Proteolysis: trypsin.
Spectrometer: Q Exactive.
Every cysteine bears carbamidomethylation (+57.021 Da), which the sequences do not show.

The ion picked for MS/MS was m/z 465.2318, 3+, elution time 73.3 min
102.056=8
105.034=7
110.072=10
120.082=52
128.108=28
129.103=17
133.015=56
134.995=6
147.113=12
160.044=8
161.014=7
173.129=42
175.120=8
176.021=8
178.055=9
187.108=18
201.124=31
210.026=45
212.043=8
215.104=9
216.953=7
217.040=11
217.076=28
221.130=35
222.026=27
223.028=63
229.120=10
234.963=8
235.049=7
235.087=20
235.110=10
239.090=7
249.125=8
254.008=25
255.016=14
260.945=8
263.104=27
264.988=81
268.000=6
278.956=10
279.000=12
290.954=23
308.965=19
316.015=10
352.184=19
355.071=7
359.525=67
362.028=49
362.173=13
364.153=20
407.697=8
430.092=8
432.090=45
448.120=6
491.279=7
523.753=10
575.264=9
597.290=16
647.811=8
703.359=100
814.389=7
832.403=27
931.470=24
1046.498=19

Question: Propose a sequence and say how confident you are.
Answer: VTFDVEPDRMGK [almost certain]

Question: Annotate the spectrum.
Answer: 147.113 -> y1, 491.279 -> y4, 703.359 -> y6, 352.184 -> y6²⁺, 832.403 -> y7, 931.470 -> y8, 1046.498 -> y9, 523.753 -> y9²⁺, 597.290 -> y10²⁺, 647.811 -> y11²⁺, 201.124 -> b2, 129.103 -> y1-H2O, 187.108 -> y2-NH3, 814.389 -> y7-H2O, 407.697 -> y7-H2O²⁺, 173.129 -> a2, 362.173 -> int(FDV), 364.153 -> int(TFD), 102.056 -> imm. E, 120.082 -> imm. F

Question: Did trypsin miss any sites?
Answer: missed=1; after R9.